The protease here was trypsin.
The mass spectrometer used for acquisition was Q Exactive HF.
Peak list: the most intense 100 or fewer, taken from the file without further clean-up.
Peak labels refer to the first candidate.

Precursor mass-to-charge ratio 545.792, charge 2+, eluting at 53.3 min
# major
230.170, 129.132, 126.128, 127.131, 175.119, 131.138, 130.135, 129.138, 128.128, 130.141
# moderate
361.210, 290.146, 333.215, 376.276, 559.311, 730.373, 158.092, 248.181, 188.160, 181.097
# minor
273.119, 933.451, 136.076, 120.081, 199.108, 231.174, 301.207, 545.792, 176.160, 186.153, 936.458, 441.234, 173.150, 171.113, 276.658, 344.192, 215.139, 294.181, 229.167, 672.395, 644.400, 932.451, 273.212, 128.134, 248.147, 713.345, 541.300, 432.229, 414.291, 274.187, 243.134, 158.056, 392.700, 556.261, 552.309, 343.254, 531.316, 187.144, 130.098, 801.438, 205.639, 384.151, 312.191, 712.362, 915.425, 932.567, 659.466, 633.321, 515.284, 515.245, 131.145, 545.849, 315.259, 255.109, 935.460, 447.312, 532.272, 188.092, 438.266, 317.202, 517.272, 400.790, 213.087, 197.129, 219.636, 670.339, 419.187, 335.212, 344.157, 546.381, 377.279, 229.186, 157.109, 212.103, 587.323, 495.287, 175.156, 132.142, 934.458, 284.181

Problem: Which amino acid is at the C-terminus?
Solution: Arginine, R.

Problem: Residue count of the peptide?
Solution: The peptide has 7 residues.

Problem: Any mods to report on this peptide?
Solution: Yep: a TMT 6/10/11-plex tag on the N-terminus.

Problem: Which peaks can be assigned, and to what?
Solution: y1 at 175.119, y2 at 290.146, y3 at 419.187, y4 at 532.272, y5 at 633.321, y6 at 730.373, b1 at 361.210, b3 at 559.311, b4 at 672.395, b5 at 801.438, y1-H2O at 157.109, y1-NH3 at 158.092, y2-NH3 at 273.119, y4-NH3 at 515.245, y6-H2O at 712.362, y6-NH3 at 713.345, b3-H2O at 541.300, a1 at 333.215, a3 at 531.316, a4 at 644.400, parent(2+) at 545.792, internal PTL-H2O at 294.181, internal PTL at 312.191, internal PTLE at 441.234, internal PTLED at 556.261, cleaved tag at 230.170, reporter ion at 126.128, reporter ion at 127.131, reporter ion at 128.128, reporter ion at 128.134, reporter ion at 129.132, reporter ion at 129.138, reporter ion at 130.135, reporter ion at 130.141, reporter ion at 131.138, reporter ion at 131.145, reporter ion M+1 at 132.142, cleaved tag M+1 at 231.174

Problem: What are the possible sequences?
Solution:
  [+229.1629]-MPTLEDR | 0.99

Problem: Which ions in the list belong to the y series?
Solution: y1, y2, y3, y4, y5 and y6.

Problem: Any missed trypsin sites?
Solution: None were missed.

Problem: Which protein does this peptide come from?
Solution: Cytochrome P450 2F2 (Cyp2f2, P33267), residues 337 to 343.